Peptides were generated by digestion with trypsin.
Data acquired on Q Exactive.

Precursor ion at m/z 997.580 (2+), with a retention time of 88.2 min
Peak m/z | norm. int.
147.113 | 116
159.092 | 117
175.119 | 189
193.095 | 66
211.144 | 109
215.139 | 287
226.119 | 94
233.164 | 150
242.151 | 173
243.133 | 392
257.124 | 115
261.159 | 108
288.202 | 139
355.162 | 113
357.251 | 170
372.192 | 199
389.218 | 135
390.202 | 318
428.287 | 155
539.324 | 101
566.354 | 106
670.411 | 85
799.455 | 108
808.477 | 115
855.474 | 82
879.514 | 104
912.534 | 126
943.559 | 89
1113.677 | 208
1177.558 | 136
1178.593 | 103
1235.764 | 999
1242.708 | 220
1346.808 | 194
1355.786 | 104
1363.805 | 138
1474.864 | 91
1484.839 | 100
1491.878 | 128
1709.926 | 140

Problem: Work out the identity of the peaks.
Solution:
| m/z | ion |
|---|---|
| 147.11 | y1+ |
| 357.25 | y3+ |
| 428.29 | y4+ |
| 670.41 | y6+ |
| 799.46 | y7+ |
| 912.53 | y8+ |
| 1235.76 | y11+ |
| 1363.81 | y12+ |
| 1491.88 | y13+ |
| 243.13 | b2+ |
| 390.20 | b3+ |
| 539.32 | y5-H2O+ |
| 1346.81 | y12-NH3+ |
| 1474.86 | y13-NH3+ |
| 372.19 | b3-H2O+ |
| 215.14 | a2+ |
| 211.14 | int(PI) |
| 226.12 | int(QP) |
| 233.16 | int(IF-CO) |
| 242.15 | int(LQ) |
| 257.12 | int(QQ) |
| 261.16 | int(IF) |
| 389.22 | int(FLQ) |
| 566.35 | int(PILLE) |

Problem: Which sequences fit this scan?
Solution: EIFLQQPILLELEAPLK, high, 99%
Likely interfering peptide: AITPQELEGLQSVLELVR (2+), giving y1+ 175.12, y8+ 943.56, y11+ 1242.71, y12+ 1355.79, y13+ 1484.84